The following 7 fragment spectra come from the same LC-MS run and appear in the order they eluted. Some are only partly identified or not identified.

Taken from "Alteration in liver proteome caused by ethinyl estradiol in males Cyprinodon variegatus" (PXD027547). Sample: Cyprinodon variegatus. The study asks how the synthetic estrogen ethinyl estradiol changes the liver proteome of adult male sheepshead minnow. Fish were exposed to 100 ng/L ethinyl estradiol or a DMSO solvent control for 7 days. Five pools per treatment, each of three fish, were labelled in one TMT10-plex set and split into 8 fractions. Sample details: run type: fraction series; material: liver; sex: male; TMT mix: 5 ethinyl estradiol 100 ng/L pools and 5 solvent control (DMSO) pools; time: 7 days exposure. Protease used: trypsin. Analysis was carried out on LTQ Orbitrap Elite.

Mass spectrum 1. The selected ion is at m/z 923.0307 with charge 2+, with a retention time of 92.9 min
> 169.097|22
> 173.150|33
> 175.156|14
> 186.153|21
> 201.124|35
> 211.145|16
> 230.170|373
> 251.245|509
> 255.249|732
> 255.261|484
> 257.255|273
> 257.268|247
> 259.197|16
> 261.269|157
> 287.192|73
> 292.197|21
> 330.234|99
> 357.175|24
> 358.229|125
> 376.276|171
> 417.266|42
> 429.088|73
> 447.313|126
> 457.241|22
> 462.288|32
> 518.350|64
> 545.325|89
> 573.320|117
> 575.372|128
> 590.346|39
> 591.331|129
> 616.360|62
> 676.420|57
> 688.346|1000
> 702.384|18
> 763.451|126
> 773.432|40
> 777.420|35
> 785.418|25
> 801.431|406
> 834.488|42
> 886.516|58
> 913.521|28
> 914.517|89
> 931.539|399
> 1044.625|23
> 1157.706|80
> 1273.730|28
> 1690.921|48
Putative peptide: [TMT6plex]-GASQN[Deamidated]IIPASTGAAK[TMT6plex]
Chance of being right: 0.99
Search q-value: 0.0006; Measured neutral mass: 1844.047 Da
Fragment annotation:
> 169.097|22 <internal-PA>
> 173.150|33 <none>
> 175.156|14 <none>
> 186.153|21 <none>
> 201.124|35 <none>
> 211.145|16 <internal-IP>
> 230.170|373 <tag ion>
> 251.245|509 <none>
> 255.249|732 <none>
> 255.261|484 <none>
> 257.255|273 <none>
> 257.268|247 <none>
> 259.197|16 <a1>
> 261.269|157 <none>
> 287.192|73 <b1>
> 292.197|21 <none>
> 330.234|99 <a2>
> 357.175|24 <internal-QN[Deamidated]I>
> 358.229|125 <b2>
> 376.276|171 <y1>
> 417.266|42 <a3>
> 429.088|73 <none>
> 447.313|126 <y2>
> 457.241|22 <none>
> 462.288|32 <none>
> 518.350|64 <y3>
> 545.325|89 <a4>
> 573.320|117 <b4>
> 575.372|128 <y4>
> 590.346|39 <none>
> 591.331|129 <none>
> 616.360|62 <none>
> 676.420|57 <y5>
> 688.346|1000 <b5>
> 702.384|18 <none>
> 763.451|126 <y6>
> 773.432|40 <a6>
> 777.420|35 <none>
> 785.418|25 <none>
> 801.431|406 <b6>
> 834.488|42 <y7>
> 886.516|58 <a7>
> 913.521|28 <none>
> 914.517|89 <b7>
> 931.539|399 <y8>
> 1044.625|23 <y9>
> 1157.706|80 <y10>
> 1273.730|28 <none>
> 1690.921|48 <none>

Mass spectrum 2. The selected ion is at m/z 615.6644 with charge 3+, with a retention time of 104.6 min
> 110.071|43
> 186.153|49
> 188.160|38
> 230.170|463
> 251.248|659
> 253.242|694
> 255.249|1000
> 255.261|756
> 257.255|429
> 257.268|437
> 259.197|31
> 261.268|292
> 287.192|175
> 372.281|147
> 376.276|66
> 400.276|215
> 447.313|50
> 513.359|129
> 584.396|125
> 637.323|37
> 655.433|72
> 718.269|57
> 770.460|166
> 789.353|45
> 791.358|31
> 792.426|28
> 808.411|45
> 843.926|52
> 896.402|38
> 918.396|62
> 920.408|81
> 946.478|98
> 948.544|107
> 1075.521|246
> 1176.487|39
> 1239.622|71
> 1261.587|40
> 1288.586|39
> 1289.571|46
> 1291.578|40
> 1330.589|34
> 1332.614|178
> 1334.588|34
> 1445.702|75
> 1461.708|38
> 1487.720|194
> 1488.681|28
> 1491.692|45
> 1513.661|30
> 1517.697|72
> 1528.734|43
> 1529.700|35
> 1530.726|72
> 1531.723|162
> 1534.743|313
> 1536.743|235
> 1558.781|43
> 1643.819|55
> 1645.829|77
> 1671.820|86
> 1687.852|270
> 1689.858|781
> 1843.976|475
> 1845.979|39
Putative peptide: [TMT6plex]-GILAADESTGTMAK[TMT6plex], carrying a sodium ion in place of a proton (+21.982 Da) at an undetermined site
Chance of being right: 0.90
Measured neutral mass: 1843.971 Da
Fragment annotation:
> 110.071|43 <none>
> 186.153|49 <none>
> 188.160|38 <none>
> 230.170|463 <tag ion>
> 251.248|659 <none>
> 253.242|694 <none>
> 255.249|1000 <none>
> 255.261|756 <none>
> 257.255|429 <none>
> 257.268|437 <none>
> 259.197|31 <a1>
> 261.268|292 <none>
> 287.192|175 <b1>
> 372.281|147 <a2>
> 376.276|66 <y1>
> 400.276|215 <b2>
> 447.313|50 <y2>
> 513.359|129 <b3>
> 584.396|125 <b4>
> 637.323|37 <none>
> 655.433|72 <b5>
> 718.269|57 <none>
> 770.460|166 <b6>
> 789.353|45 <none>
> 791.358|31 <none>
> 792.426|28 <none>
> 808.411|45 <none>
> 843.926|52 <none>
> 896.402|38 <none>
> 918.396|62 <none>
> 920.408|81 <none>
> 946.478|98 <none>
> 948.544|107 <none>
> 1075.521|246 <y8>
> 1176.487|39 <none>
> 1239.622|71 <none>
> 1261.587|40 <y10>
> 1288.586|39 <none>
> 1289.571|46 <none>
> 1291.578|40 <none>
> 1330.589|34 <none>
> 1332.614|178 <y11>
> 1334.588|34 <none>
> 1445.702|75 <y12>
> 1461.708|38 <none>
> 1487.720|194 <none>
> 1488.681|28 <none>
> 1491.692|45 <none>
> 1513.661|30 <none>
> 1517.697|72 <none>
> 1528.734|43 <none>
> 1529.700|35 <none>
> 1530.726|72 <none>
> 1531.723|162 <none>
> 1534.743|313 <none>
> 1536.743|235 <none>
> 1558.781|43 <y13>
> 1643.819|55 <none>
> 1645.829|77 <none>
> 1671.820|86 <none>
> 1687.852|270 <none>
> 1689.858|781 <none>
> 1843.976|475 <none>
> 1845.979|39 <none>

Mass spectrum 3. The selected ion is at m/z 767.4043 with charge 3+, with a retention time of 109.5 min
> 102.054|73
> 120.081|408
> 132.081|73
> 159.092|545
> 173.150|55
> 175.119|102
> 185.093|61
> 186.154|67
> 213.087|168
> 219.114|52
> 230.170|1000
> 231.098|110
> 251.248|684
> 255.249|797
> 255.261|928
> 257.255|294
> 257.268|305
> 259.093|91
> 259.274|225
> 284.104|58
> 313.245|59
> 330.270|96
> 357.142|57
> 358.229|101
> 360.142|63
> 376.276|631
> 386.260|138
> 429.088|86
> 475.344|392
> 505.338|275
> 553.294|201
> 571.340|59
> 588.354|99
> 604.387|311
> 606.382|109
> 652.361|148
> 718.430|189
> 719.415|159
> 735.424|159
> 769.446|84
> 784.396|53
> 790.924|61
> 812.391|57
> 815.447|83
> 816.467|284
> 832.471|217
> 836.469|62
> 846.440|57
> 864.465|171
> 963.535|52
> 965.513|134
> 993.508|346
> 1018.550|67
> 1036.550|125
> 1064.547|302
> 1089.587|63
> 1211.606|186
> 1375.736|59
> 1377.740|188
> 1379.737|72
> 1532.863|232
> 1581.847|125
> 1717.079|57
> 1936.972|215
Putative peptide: FK[TMT6plex]TEEEAFAWNNEVK[TMT6plex]
Chance of being right: 0.99
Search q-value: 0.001; Measured neutral mass: 2299.191 Da
Fragment annotation:
> 102.054|73 <immonium E>
> 120.081|408 <immonium F>
> 132.081|73 <none>
> 159.092|545 <immonium W>
> 173.150|55 <none>
> 175.119|102 <none>
> 185.093|61 <none>
> 186.154|67 <none>
> 213.087|168 <none>
> 219.114|52 <none>
> 230.170|1000 <tag ion>
> 231.098|110 <none>
> 251.248|684 <none>
> 255.249|797 <none>
> 255.261|928 <none>
> 257.255|294 <none>
> 257.268|305 <none>
> 259.093|91 <none>
> 259.274|225 <none>
> 284.104|58 <none>
> 313.245|59 <none>
> 330.270|96 <none>
> 357.142|57 <none>
> 358.229|101 <none>
> 360.142|63 <internal-TEE>
> 376.276|631 <y1>
> 386.260|138 <none>
> 429.088|86 <none>
> 475.344|392 <y2>
> 505.338|275 <b2>
> 553.294|201 <none>
> 571.340|59 <none>
> 588.354|99 <internal-K[TMT6plex]TE>
> 604.387|311 <y3>
> 606.382|109 <b3>
> 652.361|148 <none>
> 718.430|189 <y4>
> 719.415|159 <none>
> 735.424|159 <b4>
> 769.446|84 <none>
> 784.396|53 <none>
> 790.924|61 <none>
> 812.391|57 <none>
> 815.447|83 <y5-NH3>
> 816.467|284 <none>
> 832.471|217 <y5>
> 836.469|62 <a5>
> 846.440|57 <none>
> 864.465|171 <b5>
> 963.535|52 <none>
> 965.513|134 <a6>
> 993.508|346 <b6>
> 1018.550|67 <y6>
> 1036.550|125 <a7>
> 1064.547|302 <b7>
> 1089.587|63 <y7>
> 1211.606|186 <b8>
> 1375.736|59 <none>
> 1377.740|188 <none>
> 1379.737|72 <none>
> 1532.863|232 <none>
> 1581.847|125 <none>
> 1717.079|57 <none>
> 1936.972|215 <none>

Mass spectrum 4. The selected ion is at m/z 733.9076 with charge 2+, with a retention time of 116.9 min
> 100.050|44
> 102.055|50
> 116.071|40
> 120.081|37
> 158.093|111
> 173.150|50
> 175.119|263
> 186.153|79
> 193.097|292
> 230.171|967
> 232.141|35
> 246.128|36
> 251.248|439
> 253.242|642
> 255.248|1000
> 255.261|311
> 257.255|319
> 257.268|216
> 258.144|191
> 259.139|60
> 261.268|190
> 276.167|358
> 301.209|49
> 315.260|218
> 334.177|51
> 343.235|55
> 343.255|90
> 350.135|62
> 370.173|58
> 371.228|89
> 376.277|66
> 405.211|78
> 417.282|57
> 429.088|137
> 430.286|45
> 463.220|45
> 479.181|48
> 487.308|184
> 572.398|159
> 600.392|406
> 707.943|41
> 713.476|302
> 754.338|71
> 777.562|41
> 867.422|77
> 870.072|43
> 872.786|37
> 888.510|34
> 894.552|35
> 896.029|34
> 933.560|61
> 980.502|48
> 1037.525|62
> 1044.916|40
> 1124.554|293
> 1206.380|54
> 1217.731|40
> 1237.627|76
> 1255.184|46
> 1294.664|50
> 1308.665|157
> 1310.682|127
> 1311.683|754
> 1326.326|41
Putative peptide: [TMT6plex]-ISGLIYE[Carbamidomethyl]ETR
Chance of being right: 0.50
Measured neutral mass: 1465.801 Da
Fragment annotation:
> 100.050|44 <none>
> 102.055|50 <immonium E>
> 116.071|40 <none>
> 120.081|37 <none>
> 158.093|111 <y1-NH3>
> 173.150|50 <none>
> 175.119|263 <y1>
> 186.153|79 <none>
> 193.097|292 <none>
> 230.171|967 <tag ion>
> 232.141|35 <none>
> 246.128|36 <none>
> 251.248|439 <none>
> 253.242|642 <none>
> 255.248|1000 <none>
> 255.261|311 <none>
> 257.255|319 <none>
> 257.268|216 <none>
> 258.144|191 <internal-SGL>
> 259.139|60 <y2-NH3>
> 261.268|190 <none>
> 276.167|358 <y2>
> 301.209|49 <none>
> 315.260|218 <a1>
> 334.177|51 <none>
> 343.235|55 <none>
> 343.255|90 <b1>
> 350.135|62 <none>
> 370.173|58 <none>
> 371.228|89 <internal-SGLI>
> 376.277|66 <none>
> 405.211|78 <y3>
> 417.282|57 <none>
> 429.088|137 <none>
> 430.286|45 <b2>
> 463.220|45 <internal-IYE[Carbamidomethyl]>
> 479.181|48 <internal-YE[Carbamidomethyl]E>
> 487.308|184 <b3>
> 572.398|159 <a4>
> 600.392|406 <b4>
> 707.943|41 <none>
> 713.476|302 <b5>
> 754.338|71 <y5>
> 777.562|41 <none>
> 867.422|77 <y6>
> 870.072|43 <none>
> 872.786|37 <none>
> 888.510|34 <none>
> 894.552|35 <none>
> 896.029|34 <none>
> 933.560|61 <none>
> 980.502|48 <y7>
> 1037.525|62 <y8>
> 1044.916|40 <none>
> 1124.554|293 <y9>
> 1206.380|54 <none>
> 1217.731|40 <none>
> 1237.627|76 <none>
> 1255.184|46 <none>
> 1294.664|50 <none>
> 1308.665|157 <none>
> 1310.682|127 <none>
> 1311.683|754 <none>
> 1326.326|41 <none>

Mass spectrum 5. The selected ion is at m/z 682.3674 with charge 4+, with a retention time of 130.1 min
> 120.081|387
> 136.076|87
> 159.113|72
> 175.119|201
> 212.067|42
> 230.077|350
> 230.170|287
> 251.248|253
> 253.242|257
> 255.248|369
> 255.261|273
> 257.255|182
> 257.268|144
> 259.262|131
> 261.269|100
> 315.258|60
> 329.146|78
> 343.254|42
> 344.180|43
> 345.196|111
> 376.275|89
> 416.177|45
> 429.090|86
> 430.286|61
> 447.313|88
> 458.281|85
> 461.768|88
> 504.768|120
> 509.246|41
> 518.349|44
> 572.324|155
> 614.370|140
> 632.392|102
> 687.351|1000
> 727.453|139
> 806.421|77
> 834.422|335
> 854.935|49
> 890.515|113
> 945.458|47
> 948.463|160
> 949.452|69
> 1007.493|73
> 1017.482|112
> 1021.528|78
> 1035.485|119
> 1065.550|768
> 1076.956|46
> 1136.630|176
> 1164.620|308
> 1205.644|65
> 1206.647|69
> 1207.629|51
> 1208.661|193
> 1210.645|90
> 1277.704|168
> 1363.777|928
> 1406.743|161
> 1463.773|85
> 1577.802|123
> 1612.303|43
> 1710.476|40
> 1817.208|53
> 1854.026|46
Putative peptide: [TMT6plex]-LGEH[Carbamidomethyl]NIDVLEGNEQFINAAK[TMT6plex]
Chance of being right: 0.70
Measured neutral mass: 2725.440 Da
Fragment annotation:
> 120.081|387 <immonium F>
> 136.076|87 <none>
> 159.113|72 <none>
> 175.119|201 <none>
> 212.067|42 <none>
> 230.077|350 <none>
> 230.170|287 <tag ion>
> 251.248|253 <none>
> 253.242|257 <none>
> 255.248|369 <none>
> 255.261|273 <none>
> 257.255|182 <none>
> 257.268|144 <none>
> 259.262|131 <none>
> 261.269|100 <none>
> 315.258|60 <a1>
> 329.146|78 <none>
> 343.254|42 <b1>
> 344.180|43 <none>
> 345.196|111 <none>
> 376.275|89 <y1>
> 416.177|45 <none>
> 429.090|86 <none>
> 430.286|61 <y2-NH3>
> 447.313|88 <y2>
> 458.281|85 <none>
> 461.768|88 <none>
> 504.768|120 <none>
> 509.246|41 <none>
> 518.349|44 <y3>
> 572.324|155 <none>
> 614.370|140 <none>
> 632.392|102 <y4>
> 687.351|1000 <none>
> 727.453|139 <none>
> 806.421|77 <none>
> 834.422|335 <none>
> 854.935|49 <none>
> 890.515|113 <none>
> 945.458|47 <none>
> 948.463|160 <none>
> 949.452|69 <none>
> 1007.493|73 <none>
> 1017.482|112 <none>
> 1021.528|78 <none>
> 1035.485|119 <none>
> 1065.550|768 <b7>
> 1076.956|46 <none>
> 1136.630|176 <a8>
> 1164.620|308 <b8>
> 1205.644|65 <none>
> 1206.647|69 <none>
> 1207.629|51 <none>
> 1208.661|193 <none>
> 1210.645|90 <none>
> 1277.704|168 <b9>
> 1363.777|928 <none>
> 1406.743|161 <b10>
> 1463.773|85 <b11>
> 1577.802|123 <b12>
> 1612.303|43 <none>
> 1710.476|40 <none>
> 1817.208|53 <none>
> 1854.026|46 <none>

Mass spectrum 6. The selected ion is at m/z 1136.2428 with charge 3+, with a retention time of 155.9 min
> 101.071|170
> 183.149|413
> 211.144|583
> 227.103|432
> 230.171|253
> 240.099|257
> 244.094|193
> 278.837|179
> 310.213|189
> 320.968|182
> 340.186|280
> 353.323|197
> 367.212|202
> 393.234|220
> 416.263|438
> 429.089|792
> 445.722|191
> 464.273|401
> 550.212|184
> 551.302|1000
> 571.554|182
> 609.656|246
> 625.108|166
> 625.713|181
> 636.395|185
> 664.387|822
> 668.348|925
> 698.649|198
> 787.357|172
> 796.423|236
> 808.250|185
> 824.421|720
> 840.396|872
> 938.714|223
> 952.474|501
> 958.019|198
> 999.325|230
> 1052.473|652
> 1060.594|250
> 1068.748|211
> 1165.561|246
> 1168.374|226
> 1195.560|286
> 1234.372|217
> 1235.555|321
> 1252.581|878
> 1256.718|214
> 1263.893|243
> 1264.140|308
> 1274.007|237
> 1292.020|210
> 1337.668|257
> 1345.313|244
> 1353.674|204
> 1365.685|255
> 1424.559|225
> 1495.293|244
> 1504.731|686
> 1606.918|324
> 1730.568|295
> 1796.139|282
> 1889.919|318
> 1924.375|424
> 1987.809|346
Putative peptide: [TMT6plex]-YASIC[Carbamidomethyl]QQN[Deamidated]GLVPIVEPEILPDGDHDLQR
Chance of being right: 0.98
Measured neutral mass: 3405.707 Da
Fragment annotation:
> 101.071|170 <immonium Q>
> 183.149|413 <internal-PI-CO>
> 211.144|583 <internal-PI>
> 227.103|432 <internal-EP>
> 230.171|253 <tag ion>
> 240.099|257 <none>
> 244.094|193 <internal-QN[Deamidated]>
> 278.837|179 <none>
> 310.213|189 <internal-LVP>
> 320.968|182 <none>
> 340.186|280 <internal-PEI>
> 353.323|197 <none>
> 367.212|202 <none>
> 393.234|220 <b1>
> 416.263|438 <y3>
> 429.089|792 <none>
> 445.722|191 <none>
> 464.273|401 <b2>
> 550.212|184 <none>
> 551.302|1000 <b3>
> 571.554|182 <none>
> 609.656|246 <none>
> 625.108|166 <none>
> 625.713|181 <none>
> 636.395|185 <a4>
> 664.387|822 <b4>
> 668.348|925 <y5>
> 698.649|198 <none>
> 787.357|172 <none>
> 796.423|236 <a5>
> 808.250|185 <none>
> 824.421|720 <b5>
> 840.396|872 <y7>
> 938.714|223 <none>
> 952.474|501 <b6>
> 958.019|198 <none>
> 999.325|230 <none>
> 1052.473|652 <y9>
> 1060.594|250 <none>
> 1068.748|211 <none>
> 1165.561|246 <y10>
> 1168.374|226 <none>
> 1195.560|286 <b8>
> 1234.372|217 <none>
> 1235.555|321 <b9-NH3>
> 1252.581|878 <b9>
> 1256.718|214 <none>
> 1263.893|243 <none>
> 1264.140|308 <none>
> 1274.007|237 <none>
> 1292.020|210 <none>
> 1337.668|257 <none>
> 1345.313|244 <none>
> 1353.674|204 <none>
> 1365.685|255 <none>
> 1424.559|225 <none>
> 1495.293|244 <none>
> 1504.731|686 <y13>
> 1606.918|324 <none>
> 1730.568|295 <none>
> 1796.139|282 <none>
> 1889.919|318 <none>
> 1924.375|424 <none>
> 1987.809|346 <none>

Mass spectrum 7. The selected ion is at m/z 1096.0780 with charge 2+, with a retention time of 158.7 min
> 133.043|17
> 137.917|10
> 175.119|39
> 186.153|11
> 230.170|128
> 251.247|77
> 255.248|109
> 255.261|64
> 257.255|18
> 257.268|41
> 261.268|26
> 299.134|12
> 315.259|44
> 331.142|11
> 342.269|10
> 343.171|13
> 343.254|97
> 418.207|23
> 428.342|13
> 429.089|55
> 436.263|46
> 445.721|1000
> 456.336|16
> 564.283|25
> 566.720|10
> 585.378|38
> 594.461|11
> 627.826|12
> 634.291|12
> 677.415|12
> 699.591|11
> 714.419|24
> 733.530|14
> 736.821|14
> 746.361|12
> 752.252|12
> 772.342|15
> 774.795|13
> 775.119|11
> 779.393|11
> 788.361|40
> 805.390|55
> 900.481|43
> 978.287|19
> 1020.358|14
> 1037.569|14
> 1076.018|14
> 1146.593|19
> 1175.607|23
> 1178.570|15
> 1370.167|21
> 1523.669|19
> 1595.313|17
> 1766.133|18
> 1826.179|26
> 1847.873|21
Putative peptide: [TMT6plex]-LLEEEGIC[Carbamidomethyl]LVPGSGFGQR selected as M+1
Chance of being right: 0.90
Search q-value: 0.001; Measured neutral mass: 2190.141 Da (M+1 peak)
Fragment annotation:
> 133.043|17 <immonium C(cam)>
> 137.917|10 <none>
> 175.119|39 <y1>
> 186.153|11 <none>
> 230.170|128 <tag ion>
> 251.247|77 <none>
> 255.248|109 <none>
> 255.261|64 <none>
> 257.255|18 <none>
> 257.268|41 <none>
> 261.268|26 <none>
> 299.134|12 <none>
> 315.259|44 <a1>
> 331.142|11 <none>
> 342.269|10 <none>
> 343.171|13 <y3-NH3>
> 343.254|97 <b1>
> 418.207|23 <none>
> 428.342|13 <a2>
> 429.089|55 <none>
> 436.263|46 <none>
> 445.721|1000 <none>
> 456.336|16 <b2>
> 564.283|25 <y5>
> 566.720|10 <none>
> 585.378|38 <b3>
> 594.461|11 <none>
> 627.826|12 <none>
> 634.291|12 <y6-NH3>
> 677.415|12 <none>
> 699.591|11 <none>
> 714.419|24 <b4>
> 733.530|14 <none>
> 736.821|14 <none>
> 746.361|12 <none>
> 752.252|12 <none>
> 772.342|15 <none>
> 774.795|13 <none>
> 775.119|11 <none>
> 779.393|11 <none>
> 788.361|40 <y8-NH3>
> 805.390|55 <y8>
> 900.481|43 <b6>
> 978.287|19 <none>
> 1020.358|14 <none>
> 1037.569|14 <none>
> 1076.018|14 <none>
> 1146.593|19 <none>
> 1175.607|23 <none>
> 1178.570|15 <none>
> 1370.167|21 <none>
> 1523.669|19 <none>
> 1595.313|17 <none>
> 1766.133|18 <none>
> 1826.179|26 <none>
> 1847.873|21 <y17>